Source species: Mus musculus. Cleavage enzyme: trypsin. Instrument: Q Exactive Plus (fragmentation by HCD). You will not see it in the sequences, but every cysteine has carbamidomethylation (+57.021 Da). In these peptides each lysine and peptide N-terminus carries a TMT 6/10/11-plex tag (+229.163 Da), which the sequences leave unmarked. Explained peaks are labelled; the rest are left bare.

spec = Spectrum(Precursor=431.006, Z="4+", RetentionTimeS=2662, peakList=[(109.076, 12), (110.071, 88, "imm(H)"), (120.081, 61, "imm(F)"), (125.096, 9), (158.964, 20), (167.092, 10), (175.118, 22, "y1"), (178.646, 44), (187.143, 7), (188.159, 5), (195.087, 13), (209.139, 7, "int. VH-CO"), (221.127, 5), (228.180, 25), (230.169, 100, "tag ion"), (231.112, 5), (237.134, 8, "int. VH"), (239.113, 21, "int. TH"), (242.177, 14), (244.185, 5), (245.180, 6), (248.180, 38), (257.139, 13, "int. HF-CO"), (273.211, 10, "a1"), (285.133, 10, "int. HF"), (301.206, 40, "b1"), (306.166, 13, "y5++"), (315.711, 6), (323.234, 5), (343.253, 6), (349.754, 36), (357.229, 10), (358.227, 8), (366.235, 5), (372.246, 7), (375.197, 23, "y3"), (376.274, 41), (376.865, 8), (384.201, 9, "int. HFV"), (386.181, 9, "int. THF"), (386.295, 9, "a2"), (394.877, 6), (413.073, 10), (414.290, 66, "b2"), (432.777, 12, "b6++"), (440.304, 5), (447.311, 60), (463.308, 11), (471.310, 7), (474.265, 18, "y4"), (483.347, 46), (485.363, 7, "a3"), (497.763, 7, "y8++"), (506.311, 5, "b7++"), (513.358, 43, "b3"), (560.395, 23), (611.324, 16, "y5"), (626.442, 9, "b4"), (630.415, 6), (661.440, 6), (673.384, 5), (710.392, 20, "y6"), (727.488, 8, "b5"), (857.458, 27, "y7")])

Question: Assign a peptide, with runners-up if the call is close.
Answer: ALVITHFVHVAER
Certainty: 0.99

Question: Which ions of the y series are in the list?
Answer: y1, y3, y4, y5, y6, y7 and y8.

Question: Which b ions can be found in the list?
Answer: b1, b2, b3, b4, b5, b6 and b7.

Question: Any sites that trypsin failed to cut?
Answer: None present.